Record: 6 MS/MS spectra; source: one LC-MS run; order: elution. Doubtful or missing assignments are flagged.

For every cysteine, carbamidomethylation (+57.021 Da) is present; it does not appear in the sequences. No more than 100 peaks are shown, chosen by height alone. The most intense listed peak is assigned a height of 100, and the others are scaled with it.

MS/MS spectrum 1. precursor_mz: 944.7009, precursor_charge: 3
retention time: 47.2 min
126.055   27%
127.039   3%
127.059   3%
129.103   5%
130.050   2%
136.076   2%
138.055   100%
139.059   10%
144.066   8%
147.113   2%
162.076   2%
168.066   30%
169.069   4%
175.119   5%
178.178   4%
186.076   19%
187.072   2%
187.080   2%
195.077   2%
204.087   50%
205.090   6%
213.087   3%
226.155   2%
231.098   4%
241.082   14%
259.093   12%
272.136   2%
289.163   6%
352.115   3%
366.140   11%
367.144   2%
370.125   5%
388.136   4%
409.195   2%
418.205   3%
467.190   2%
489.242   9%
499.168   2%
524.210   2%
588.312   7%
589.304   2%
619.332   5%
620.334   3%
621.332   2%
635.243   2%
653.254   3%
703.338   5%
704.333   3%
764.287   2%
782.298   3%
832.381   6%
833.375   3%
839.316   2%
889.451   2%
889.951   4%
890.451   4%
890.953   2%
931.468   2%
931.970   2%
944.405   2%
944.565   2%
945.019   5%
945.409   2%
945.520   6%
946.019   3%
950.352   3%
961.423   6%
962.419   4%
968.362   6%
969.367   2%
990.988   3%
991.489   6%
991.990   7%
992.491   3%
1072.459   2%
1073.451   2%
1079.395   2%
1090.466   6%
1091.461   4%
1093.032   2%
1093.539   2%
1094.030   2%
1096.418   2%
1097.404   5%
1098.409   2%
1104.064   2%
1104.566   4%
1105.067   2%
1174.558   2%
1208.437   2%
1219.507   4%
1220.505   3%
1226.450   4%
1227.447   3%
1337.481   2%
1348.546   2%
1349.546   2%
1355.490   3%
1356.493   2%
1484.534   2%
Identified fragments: 175.119 (y1), 231.098 (a2), 241.082 (b2-H2O), 259.093 (b2), 272.136 (y2-NH3), 289.163 (y2), 370.125 (EEE-H2O internal), 388.136 (EEE internal), 418.205 (y3), 467.190 (b4), 489.242 (y4), 524.210 (b5), 588.312 (y5), 635.243 (b6-H2O), 653.254 (b6), 703.338 (y6), 764.287 (b7-H2O), 782.298 (b7), 832.381 (y7), 839.316 (b8), 950.352 (b9-H2O), 961.423 (y8), 962.419 (y8 iso1), 968.362 (b9), 969.367 (b9 iso1), 1072.459 (y9-H2O), 1079.395 (b10-H2O), 1090.466 (y9), 1091.461 (y9 iso1), 1097.404 (b10), 1098.409 (b10 iso1), 1208.437 (b11-H2O), 1219.507 (y10), 1220.505 (y10 iso1), 1226.450 (b11), 1227.447 (b11 iso1), 1337.481 (b12-H2O), 1348.546 (y11), 1349.546 (y11 iso1), 1355.490 (b12), 1356.493 (b12 iso1), 1484.534 (b13)
Leading candidate: EEAHGEQ[+0.9840]GEEEEEEEEEEDVAENR
Estimated confidence: 0.99

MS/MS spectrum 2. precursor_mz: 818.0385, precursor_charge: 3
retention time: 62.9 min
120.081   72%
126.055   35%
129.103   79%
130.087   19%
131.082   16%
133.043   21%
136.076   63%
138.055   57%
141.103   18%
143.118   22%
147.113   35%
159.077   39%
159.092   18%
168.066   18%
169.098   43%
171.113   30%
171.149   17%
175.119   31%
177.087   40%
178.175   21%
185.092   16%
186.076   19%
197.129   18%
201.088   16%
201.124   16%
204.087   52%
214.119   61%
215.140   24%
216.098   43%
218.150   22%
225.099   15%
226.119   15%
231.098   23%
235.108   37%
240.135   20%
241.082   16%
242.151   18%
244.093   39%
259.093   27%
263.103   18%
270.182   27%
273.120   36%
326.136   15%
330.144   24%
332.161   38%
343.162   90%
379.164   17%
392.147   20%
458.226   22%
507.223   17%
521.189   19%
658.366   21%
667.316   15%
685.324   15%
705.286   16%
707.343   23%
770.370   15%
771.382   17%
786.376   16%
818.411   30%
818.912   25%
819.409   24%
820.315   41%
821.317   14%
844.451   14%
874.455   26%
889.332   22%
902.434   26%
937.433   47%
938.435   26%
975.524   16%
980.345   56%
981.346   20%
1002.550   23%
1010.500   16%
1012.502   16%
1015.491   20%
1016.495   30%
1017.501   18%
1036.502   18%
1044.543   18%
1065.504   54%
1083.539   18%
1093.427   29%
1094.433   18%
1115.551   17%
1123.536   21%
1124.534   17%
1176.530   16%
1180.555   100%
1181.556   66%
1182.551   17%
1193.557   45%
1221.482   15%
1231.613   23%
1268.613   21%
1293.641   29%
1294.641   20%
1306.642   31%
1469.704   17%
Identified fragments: 120.081 (Imm-F), 133.043 (Imm-C(cam)), 159.077 (y2-H2O), 177.087 (y2), 216.098 (y3-H2O), 240.135 (b2-H2O), 273.120 (y4-H2O), 330.144 (y5-H2O), 343.162 (y8++), 458.226 (b4), 667.316 (y8-H2O), 685.324 (y8), 705.286 (b6), 786.376 (y9), 820.315 (b7), 821.317 (b7 iso1), 980.345 (b8), 981.346 (b8 iso1), 1010.500 (y11-NH3), 1093.427 (b9), 1094.433 (b9 iso1), 1221.482 (b10), 1231.613 (y13)
Leading candidate: KEAESCDCLQGFQLTHSLGGGTG
Estimated confidence: 0.99

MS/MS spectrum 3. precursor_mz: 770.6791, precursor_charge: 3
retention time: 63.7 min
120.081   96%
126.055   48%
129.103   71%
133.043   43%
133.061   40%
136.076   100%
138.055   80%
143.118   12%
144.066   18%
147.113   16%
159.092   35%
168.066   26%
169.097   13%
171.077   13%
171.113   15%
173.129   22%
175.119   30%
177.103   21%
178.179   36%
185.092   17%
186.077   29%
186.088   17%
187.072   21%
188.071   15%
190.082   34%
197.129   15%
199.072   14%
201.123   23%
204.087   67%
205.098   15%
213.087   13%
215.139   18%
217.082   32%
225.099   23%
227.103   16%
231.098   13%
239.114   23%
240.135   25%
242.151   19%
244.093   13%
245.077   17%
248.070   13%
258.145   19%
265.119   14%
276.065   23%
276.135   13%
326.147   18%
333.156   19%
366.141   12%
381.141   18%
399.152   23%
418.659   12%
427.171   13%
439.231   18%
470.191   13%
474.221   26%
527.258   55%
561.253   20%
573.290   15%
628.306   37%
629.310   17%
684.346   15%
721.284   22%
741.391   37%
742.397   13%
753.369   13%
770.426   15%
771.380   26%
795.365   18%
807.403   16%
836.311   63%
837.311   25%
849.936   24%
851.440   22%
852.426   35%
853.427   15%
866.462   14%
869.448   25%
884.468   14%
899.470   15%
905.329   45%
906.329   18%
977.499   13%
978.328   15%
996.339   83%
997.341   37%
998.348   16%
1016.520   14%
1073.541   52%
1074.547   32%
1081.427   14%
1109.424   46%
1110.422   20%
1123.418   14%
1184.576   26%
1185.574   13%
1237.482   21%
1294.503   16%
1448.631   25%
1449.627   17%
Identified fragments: 120.081 (Imm-F), 133.043 (Imm-C(cam)), 133.061 (y2), 190.082 (y3), 240.135 (b2-H2O), 258.145 (b2), 326.147 (THS internal), 333.156 (QGF internal), 418.659 (b7++), 439.231 (LTHS internal), 474.221 (b4), 527.258 (y6), 561.253 (b5), 628.306 (y7), 629.310 (y7 iso1), 721.284 (b6), 741.391 (y8), 742.397 (y8 iso1), 836.311 (b7), 837.311 (b7 iso1), 851.440 (y9-H2O), 852.426 (y9-NH3), 853.427 (y9-NH3 iso1), 869.448 (y9), 978.328 (b8-H2O), 996.339 (b8), 997.341 (b8 iso1), 998.348 (b8 iso2), 1016.520 (y10), 1073.541 (y11), 1074.547 (y11 iso1), 1081.427 (a9), 1109.424 (b9), 1110.422 (b9 iso1), 1184.576 (y12-NH3), 1185.574 (y12-NH3 iso1), 1237.482 (b10), 1294.503 (b11)
Leading candidate: KESESCDCLQGFQLTHSLGGG
Estimated confidence: 0.99

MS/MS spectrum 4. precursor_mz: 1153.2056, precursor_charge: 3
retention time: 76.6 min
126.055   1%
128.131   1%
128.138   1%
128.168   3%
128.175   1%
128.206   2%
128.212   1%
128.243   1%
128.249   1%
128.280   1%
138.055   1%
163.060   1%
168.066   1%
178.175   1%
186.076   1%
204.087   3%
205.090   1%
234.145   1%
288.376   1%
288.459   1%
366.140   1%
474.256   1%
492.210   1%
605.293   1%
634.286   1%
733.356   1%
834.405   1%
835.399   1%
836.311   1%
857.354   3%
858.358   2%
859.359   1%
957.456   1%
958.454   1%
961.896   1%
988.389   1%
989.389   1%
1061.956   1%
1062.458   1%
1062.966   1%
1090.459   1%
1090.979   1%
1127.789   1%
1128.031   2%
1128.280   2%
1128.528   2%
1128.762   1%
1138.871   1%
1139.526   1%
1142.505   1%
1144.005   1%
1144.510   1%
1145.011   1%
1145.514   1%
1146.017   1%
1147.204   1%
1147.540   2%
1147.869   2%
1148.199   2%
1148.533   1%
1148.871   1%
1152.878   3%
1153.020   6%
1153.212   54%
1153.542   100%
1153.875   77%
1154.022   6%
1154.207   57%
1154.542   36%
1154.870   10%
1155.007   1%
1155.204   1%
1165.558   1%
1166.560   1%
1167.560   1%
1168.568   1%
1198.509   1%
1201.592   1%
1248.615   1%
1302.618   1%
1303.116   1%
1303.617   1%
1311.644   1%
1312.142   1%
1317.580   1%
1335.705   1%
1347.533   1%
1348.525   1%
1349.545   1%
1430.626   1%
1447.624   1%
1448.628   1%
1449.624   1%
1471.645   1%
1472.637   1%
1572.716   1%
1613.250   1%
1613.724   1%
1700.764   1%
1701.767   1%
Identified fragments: 234.145 (y2), 836.311 (b7), 961.896 (b16++), 1061.956 (b18++), 1062.458 (b18++ iso1), 1062.966 (b18++ iso2), 1090.459 (b19++), 1147.204 (parent-H2O+++), 1147.540 (parent-H2O+++ iso1), 1147.869 (parent-H2O+++ iso2), 1148.199 (parent-H2O+++ iso3), 1153.212 (parent+++), 1153.542 (parent+++ iso1), 1153.875 (parent+++ iso2), 1154.207 (parent+++ iso3), 1166.560 (y24-NH3++), 1302.618 (y26-H2O++), 1303.116 (y26-H2O++ iso1), 1303.617 (y26-H2O++ iso2), 1311.644 (y26++), 1312.142 (y26++ iso1), 1335.705 (y15)
Leading candidate: KESESCDCLQ[+0.9840]GFQ[+0.9840]LTHSLGGGTGSGMGTLLISK
Estimated confidence: 0.75
Also possible: something unlisted [0.25]

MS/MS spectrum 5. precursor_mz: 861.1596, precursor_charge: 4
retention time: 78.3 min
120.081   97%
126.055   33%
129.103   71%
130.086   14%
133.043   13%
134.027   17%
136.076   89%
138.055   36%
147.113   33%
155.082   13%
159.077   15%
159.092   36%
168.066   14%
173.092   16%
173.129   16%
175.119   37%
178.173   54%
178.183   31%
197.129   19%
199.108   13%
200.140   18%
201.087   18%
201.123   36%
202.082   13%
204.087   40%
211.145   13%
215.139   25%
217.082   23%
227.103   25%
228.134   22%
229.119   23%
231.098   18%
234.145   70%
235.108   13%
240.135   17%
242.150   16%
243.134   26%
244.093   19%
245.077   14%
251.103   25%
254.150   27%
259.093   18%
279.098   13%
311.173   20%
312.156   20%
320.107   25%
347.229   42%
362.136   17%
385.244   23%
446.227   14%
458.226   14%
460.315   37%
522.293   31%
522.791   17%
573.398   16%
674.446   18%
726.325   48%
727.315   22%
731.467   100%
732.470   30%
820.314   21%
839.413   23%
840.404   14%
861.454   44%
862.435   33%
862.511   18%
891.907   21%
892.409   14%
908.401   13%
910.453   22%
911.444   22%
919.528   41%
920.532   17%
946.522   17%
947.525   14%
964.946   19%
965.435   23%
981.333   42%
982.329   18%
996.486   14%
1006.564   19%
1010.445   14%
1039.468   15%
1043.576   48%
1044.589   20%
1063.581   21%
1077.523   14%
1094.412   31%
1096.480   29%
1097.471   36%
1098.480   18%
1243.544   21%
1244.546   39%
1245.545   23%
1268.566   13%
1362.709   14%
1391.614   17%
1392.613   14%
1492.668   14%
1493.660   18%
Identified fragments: 120.081 (Imm-F), 129.103 (y1-H2O), 130.086 (y1-NH3), 133.043 (Imm-C(cam)), 147.113 (y1), 202.082 (GSG internal), 228.134 (LGG internal), 234.145 (y2), 240.135 (b2-H2O), 311.173 (b3-H2O), 312.156 (b3-NH3), 347.229 (y3), 385.244 (GTLL internal), 458.226 (b4), 460.315 (y4), 573.398 (y5), 674.446 (y6), 731.467 (y7), 732.470 (y7 iso1), 820.314 (b7), 919.528 (y9), 920.532 (y9 iso1), 1006.564 (y10), 1063.581 (y11)
Leading candidate: KEAESCDCLQ[+0.9840]GFQ[+0.9840]LTHSLGGGTGSGMGTLLISK
Estimated confidence: 0.20
Also possible: KEAESCDCLQ[+0.9840]GFQ[+0.9840]LTHSLGGGTGSGMGTLLLSK [0.20]; something unlisted [0.60]
The I/L forms fit the peaks equally well.

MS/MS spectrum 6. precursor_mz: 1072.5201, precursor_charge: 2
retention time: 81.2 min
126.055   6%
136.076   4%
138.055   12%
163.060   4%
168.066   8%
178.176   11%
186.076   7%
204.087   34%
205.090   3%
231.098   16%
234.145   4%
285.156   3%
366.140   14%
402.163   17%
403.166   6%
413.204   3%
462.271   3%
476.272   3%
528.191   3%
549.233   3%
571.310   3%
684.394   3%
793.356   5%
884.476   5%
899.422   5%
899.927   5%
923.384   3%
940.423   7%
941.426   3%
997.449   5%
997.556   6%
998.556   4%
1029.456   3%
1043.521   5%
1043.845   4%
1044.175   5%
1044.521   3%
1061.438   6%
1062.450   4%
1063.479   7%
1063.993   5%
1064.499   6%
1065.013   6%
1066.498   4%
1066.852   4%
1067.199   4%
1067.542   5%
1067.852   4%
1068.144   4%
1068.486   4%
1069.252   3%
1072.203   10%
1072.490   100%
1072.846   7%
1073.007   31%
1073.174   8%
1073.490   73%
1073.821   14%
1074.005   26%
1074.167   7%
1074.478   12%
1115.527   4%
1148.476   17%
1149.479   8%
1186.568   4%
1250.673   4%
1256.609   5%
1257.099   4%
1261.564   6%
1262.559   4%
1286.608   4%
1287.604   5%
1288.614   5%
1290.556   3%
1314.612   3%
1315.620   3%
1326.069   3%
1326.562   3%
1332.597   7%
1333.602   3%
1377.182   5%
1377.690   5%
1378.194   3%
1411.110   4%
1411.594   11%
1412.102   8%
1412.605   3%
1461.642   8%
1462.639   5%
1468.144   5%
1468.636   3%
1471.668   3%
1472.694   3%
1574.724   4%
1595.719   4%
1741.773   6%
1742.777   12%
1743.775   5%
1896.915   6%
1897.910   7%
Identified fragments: 136.076 (Imm-Y), 234.145 (y2), 413.204 (b4-NH3), 476.272 (y4), 1115.527 (y9), 1186.568 (y10), 1314.612 (y11), 1315.620 (y11 iso1), 1896.915 (y17-H2O), 1897.910 (y17-H2O iso1)
Leading candidate: QTTVANSQQAYQ[+0.9840]EAFEISK
Estimated confidence: 0.25
Also possible: VTEQLIEAISNGDFESYTK [0.10]; Q[+0.9840]TTVANSQQAYQEAFEISK [0.05]; something unlisted [0.60]

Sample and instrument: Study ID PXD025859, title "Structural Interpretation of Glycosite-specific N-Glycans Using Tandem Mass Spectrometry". Conditions of this sample: organism: Mus musculus; material: brain; treatment: sialidase. Protease used: trypsin. The fragmentation method was HCD, and the measurements were made on Orbitrap Fusion Lumos.